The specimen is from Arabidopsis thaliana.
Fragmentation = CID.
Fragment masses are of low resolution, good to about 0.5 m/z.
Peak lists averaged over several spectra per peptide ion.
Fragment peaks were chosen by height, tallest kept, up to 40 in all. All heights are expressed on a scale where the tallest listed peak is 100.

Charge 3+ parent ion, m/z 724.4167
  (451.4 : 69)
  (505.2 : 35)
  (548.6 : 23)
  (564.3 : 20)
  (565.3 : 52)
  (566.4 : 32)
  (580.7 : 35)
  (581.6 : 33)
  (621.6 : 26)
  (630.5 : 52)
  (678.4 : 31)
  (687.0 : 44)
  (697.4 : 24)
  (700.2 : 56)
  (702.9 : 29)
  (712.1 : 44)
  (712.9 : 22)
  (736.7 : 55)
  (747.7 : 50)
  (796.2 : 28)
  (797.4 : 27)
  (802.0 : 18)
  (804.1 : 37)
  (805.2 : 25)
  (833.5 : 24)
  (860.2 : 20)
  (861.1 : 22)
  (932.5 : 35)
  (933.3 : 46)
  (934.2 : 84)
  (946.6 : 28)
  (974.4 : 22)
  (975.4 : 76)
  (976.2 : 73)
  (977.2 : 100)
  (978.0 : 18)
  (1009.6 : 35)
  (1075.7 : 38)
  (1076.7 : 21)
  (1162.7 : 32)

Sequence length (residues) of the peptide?
Peptide length = 14 residues.

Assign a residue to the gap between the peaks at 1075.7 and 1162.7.
Spacing 87.0 -> serine (S), residue mass 87.0.

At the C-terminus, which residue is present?
The residue is lysine (K).

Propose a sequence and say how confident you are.
[iTRAQ8plex]-IC[Carbamidomethyl]IAALESPYALNK[iTRAQ8plex]
Certainty: 99%

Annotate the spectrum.
451.4 y1
548.6 y7²⁺
565.3 y2
621.6 b9-H2O²⁺
630.5 b9²⁺
678.4 y3
702.9 b10-H2O²⁺
712.1 b10²⁺
747.7 b11²⁺
804.1 b12²⁺
833.5 b5
861.1 b13²⁺
946.6 b6
1009.6 y6
1075.7 b7
1076.7 b7+i
1162.7 b8

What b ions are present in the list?
b5, b6, b7, b8, b9, b10, b11, b12 and b13.

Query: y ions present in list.
y1, y2, y3, y6 and y7.

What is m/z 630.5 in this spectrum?
For m/z 630.5, the assignment is b9²⁺: the first 9 residues (ICIAALESP), charge 2+.